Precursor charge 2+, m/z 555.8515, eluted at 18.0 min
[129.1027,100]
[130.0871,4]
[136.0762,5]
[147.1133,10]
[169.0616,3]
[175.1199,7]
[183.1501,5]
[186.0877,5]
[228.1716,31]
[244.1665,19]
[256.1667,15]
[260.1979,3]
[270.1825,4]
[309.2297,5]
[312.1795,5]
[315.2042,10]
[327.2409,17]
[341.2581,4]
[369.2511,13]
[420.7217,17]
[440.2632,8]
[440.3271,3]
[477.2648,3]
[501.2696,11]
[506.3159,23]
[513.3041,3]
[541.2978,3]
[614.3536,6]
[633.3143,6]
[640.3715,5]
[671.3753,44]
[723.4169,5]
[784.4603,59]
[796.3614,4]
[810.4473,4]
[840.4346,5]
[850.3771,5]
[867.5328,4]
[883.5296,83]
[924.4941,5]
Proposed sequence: VKVLGIGEAPK
Estimated confidence: almost certain, 99%
Formula: C51H91N13O14 | Theoretical neutral mass: 1109.6808 Da | Precursor mass error: +6.8 ppm | Bond coverage: 9 of 10 | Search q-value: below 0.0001 | Protein match: Ribosomal protein S1, putative (DVU_1469, Q72C15) | Position in protein: 254-264
Assigned peaks: 129.10 = y1-H2O+; 130.09 = y1-NH3+; 147.11 = y1+; 228.17 = b2+; 244.17 = y2+; 270.18 = int VLG; 309.23 = b3-H2O+; 315.20 = y3+; 327.24 = b3+; 341.26 = int KVL; 440.33 = b4+; 501.27 = y5+; 506.32 = y10++; 614.35 = y6+; 671.38 = y7+; 784.46 = y8+; 867.53 = b9+; 883.53 = y9+

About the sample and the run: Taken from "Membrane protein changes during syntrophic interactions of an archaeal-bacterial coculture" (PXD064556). The study's record names Nitratidesulfovibrio vulgaris str. Hildenborough and Methanococcus maripaludis S2. Sample conditions: material: whole cells; medium: CCMA medium, anaerobic, 37 °C; time: stationary phase. The peptides come from proteins digested with trypsin. Spectra were acquired by HCD fragmentation; the instrument was Orbitrap Exploris 480.